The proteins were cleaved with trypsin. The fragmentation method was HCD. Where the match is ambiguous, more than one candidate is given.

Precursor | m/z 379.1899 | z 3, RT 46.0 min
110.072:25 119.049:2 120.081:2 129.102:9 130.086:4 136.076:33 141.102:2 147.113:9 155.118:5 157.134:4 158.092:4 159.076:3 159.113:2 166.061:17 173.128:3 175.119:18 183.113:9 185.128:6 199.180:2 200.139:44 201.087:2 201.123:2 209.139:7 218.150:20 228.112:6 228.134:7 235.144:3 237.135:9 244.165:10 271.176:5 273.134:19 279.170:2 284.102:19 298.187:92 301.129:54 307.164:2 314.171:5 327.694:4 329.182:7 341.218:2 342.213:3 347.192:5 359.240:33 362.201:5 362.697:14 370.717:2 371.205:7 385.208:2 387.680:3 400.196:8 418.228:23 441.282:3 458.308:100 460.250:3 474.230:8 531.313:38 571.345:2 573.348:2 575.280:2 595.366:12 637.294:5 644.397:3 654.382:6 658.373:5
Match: YVVHYPSDR
Estimated confidence: fair, 70%
Lower-ranked matches: nothing close
Observed mass: 1134.548 Da
Interpreted peaks:
136.076  imm. Y
110.072  imm. H
175.119  y1
474.230  y4
637.294  y5
158.092  y1-NH3
387.680  y6^2
235.144  a2